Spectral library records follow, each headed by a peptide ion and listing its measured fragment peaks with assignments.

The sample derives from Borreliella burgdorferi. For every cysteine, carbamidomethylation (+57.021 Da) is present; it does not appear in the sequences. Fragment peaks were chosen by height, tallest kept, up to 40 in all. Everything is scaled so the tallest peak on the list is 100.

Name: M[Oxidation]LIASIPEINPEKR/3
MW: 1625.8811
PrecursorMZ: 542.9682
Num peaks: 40
120.081 5
129.103 37
169.134 13
173.129 7
175.119 6 y1
185.129 5 int. IA
187.144 6
199.108 5 int. PE-28
213.087 5
227.103 13 int. PE
229.155 20
233.132 41 a2
254.151 14 int. IAS-18
261.127 17 b2
265.159 4 y4(2+)
272.161 11 int. IAS
303.215 11 y2
310.213 5 b3-64
367.235 5
374.212 19 b3
454.231 5 int. PEIN
491.771 63 y8(2+)
529.311 27 y4
548.314 4 y9(2+)
563.357 5
569.274 6
581.368 7 b6-64
626.328 5 y5-17
627.350 11 y11(2+)
643.354 26 y5
683.890 4 y12(2+)
697.369 5
756.438 23 y6
847.399 5
856.404 18
885.481 14 y7
965.509 5 y8-17
982.534 100 y8
1140.572 4
1182.650 4 y10
Reliability: 0.99

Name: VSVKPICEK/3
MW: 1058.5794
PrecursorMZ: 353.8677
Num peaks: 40
84.045 7 imm E-18
84.082 49 imm K-17
86.097 65 imm L/I
91.058 22
102.056 6 imm E
110.072 26
112.088 6
120.082 8
128.108 7
129.103 100 y1-18
130.087 12 y1-17
136.077 6
147.114 15 y1
158.094 5
159.114 31 a2
167.094 5
175.120 13
183.151 6
187.109 5 b2
200.105 6
223.110 17
226.121 6
260.199 6
274.143 4
279.135 7
285.012 66
290.083 6
330.686 8
336.134 7
371.178 8 int. PIC
373.084 4
436.190 20 y3
459.297 8
473.255 13
500.222 5 int. PICE
536.252 13
549.275 5 y4
621.342 5
646.329 40 y5
774.425 9 y6
Reliability: 0.99

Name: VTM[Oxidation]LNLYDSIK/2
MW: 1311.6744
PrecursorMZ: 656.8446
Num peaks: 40
101.071 16
102.055 15
110.071 24
120.081 37
129.102 90 y1-18
130.050 56
130.086 23 y1-17
136.076 44 imm Y
143.118 14
147.076 100
147.113 42 y1
173.128 41 a2
178.213 14
187.144 69
201.123 25 b2
214.053 18
215.139 26
228.134 23
230.150 32
233.131 20
244.129 15
244.166 19
249.091 25
249.160 22
261.125 14
330.148 14 b3-18
330.167 15
347.229 28 y3
462.256 23 y4
625.321 42 y5
703.410 16
737.329 15
738.403 30 y6
802.479 14
807.439 20
852.447 72 y7
965.531 88 y8
1048.569 35 y9-64
1055.487 20
1112.566 28 y9
Reliability: 0.99

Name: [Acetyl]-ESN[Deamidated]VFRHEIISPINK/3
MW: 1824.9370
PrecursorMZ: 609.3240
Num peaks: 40
102.055 38 imm E
110.071 100 imm H
120.081 14 imm F
129.102 66 y1-18
130.087 24 y1-17
133.043 18
145.061 31
147.113 39 y1
173.056 52
195.088 15
226.119 26
234.124 17
239.114 50
244.130 18 y2-17
261.156 49 y2
290.162 15
307.144 53
420.228 20
471.294 34 y4
521.740 55 b8(2+)
549.271 18
558.326 37 y5
578.282 30 b9(2+)
601.289 85
669.336 22 b11-18(2+)
671.410 22 y6
677.387 29 y11(2+)
678.340 21 b11(2+)
721.320 29
782.348 20
800.359 31
827.459 39
842.500 25
868.388 43
895.431 20
913.437 22
981.472 75
1042.471 14 b8
1082.519 66
1092.504 23
Reliability: 0.85